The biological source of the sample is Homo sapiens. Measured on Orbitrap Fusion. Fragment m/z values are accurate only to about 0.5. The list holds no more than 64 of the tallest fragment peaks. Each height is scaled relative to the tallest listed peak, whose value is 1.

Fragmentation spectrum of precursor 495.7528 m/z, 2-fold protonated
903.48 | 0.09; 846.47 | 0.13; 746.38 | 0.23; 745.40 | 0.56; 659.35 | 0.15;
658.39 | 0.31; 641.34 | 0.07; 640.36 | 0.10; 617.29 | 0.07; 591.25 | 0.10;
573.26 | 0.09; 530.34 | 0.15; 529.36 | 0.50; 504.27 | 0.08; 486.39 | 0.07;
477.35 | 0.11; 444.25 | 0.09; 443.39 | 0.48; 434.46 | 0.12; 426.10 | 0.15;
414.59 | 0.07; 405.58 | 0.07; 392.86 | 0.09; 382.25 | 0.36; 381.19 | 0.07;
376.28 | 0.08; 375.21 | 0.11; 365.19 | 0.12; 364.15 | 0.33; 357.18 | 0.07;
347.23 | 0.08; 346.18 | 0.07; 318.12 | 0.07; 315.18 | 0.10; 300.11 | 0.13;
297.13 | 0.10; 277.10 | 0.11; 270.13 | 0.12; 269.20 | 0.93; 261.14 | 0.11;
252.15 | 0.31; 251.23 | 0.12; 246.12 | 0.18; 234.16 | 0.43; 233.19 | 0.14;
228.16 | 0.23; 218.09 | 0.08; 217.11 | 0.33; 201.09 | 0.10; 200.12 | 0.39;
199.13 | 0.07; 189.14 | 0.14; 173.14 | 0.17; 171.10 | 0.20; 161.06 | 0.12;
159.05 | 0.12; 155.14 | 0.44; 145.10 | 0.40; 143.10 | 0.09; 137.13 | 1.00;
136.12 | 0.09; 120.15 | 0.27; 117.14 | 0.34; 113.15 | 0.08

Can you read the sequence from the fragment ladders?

At charge 2+, a precursor m/z of 495.7528 gives a neutral mass of 989.491 Da.

y ions, from the C-terminus, starting at water plus a proton (19.018):
y ion 155.14: +136.12 = a gap that this step does not resolve
y ion 269.20: +114.06 = N
y ion 382.25: +113.05 = L/I
y ion 529.36: +147.11 = F
y ion 658.39: +129.03 = E
y ion 745.40: +87.01 = S
y ion 846.47: +101.07 = T
y ion 903.48: +57.01 = G
Going from the last y ion to the whole peptide (MH+): 87.02 = S

Series: b; read from: N-terminus; start: a proton (1.007):
b2 145.10: +144.09 = a gap that could be G + S
b3 246.12: +101.02 = T

Putting the steps together: SGTSEFLN<136.12>. This is not a full sequence. L is written for L/I.

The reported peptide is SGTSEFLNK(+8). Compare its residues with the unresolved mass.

136.12 = K(+8) (calculated 136.109)
The whole peptide comes to 989.491 Da, against 989.491 measured.

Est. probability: 0.99
Annotation: 155.14 = y1+, 269.20 = y2+, 382.25 = y3+, 529.36 = y4+, 658.39 = y5+, 745.40 = y6+, 846.47 = y7+, 903.48 = y8+, 145.10 = b2+, 246.12 = b3+, 137.13 = y1-H2O+, 251.23 = y2-H2O+, 252.15 = y2-NH3+, 640.36 = y5-H2O+, 228.16 = b3-H2O+, 315.18 = b4-H2O+, 591.25 = b6-H2O+, 117.14 = a2+, 120.15 = immonium F, 530.34 = y4+ isotope, 659.35 = y5+ isotope, 746.38 = y6+ isotope